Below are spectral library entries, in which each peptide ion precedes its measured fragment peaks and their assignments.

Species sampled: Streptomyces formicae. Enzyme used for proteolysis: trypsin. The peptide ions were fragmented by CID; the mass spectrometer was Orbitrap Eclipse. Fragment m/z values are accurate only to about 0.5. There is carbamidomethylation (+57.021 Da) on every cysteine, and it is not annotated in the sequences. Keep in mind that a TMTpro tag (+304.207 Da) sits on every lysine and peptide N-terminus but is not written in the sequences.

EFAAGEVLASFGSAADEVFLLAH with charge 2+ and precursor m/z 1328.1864
1957.88 -- 15
1933.94 -- 14
1828.87 -- 28
1827.88 -- 18 [b16]
1746.92 -- 11 [y17]
1713.85 -- 19
1712.94 -- 14 [b15]
1648.90 -- 44
1647.81 -- 19 [y16]
1642.80 -- 12 [b14 M+1]
1641.79 -- 10 [b14]
1624.76 -- 18
1623.80 -- 10 [b14-H2O]
1571.80 -- 17
1570.74 -- 10 [b13]
1552.84 -- 7 [b13-H2O]
1535.75 -- 34
1534.77 -- 24 [y15]
1484.73 -- 13 [b12 M+1]
1483.81 -- 12 [b12]
1465.73 -- 8
1464.71 -- 37
1463.73 -- 16 [y14]
1427.74 -- 11
1426.83 -- 9 [b11]
1409.75 -- 48
1408.76 -- 36 [b11-H2O]
1377.72 -- 12
1376.70 -- 9 [y13]
1309.66 -- 7
1280.67 -- 39
1279.69 -- 35 [b10]
1262.70 -- 12 [b10-NH3]
1261.61 -- 12 [b10-H2O]
1242.06 -- 8
1230.62 -- 35
1229.59 -- 26 [y12]
1215.68 -- 9
1207.71 -- 46
1196.55 -- 9
1194.68 -- 13
1193.66 -- 81 [b9 M+1]
1192.69 -- 100 [b9]
1181.68 -- 17
1122.68 -- 62 [b8 M+1]
1121.67 -- 86 [b8]
1102.65 -- 9 [y22-H2O^2]
1028.98 -- 11
1020.40 -- 9
1019.96 -- 7
1009.57 -- 42 [b7 M+1]
1008.55 -- 87 [b7]
910.47 -- 25 [b6 M+1]
909.47 -- 48 [b6]
829.37 -- 8
828.50 -- 10 [y7]
777.31 -- 8
724.48 -- 12
723.41 -- 17 [b4]
652.42 -- 19 [b3]
600.26 -- 10 [y5]
596.82 -- 9
581.28 -- 12 [b2]
434.27 -- 10 [b1]
Assignment confidence: 0.99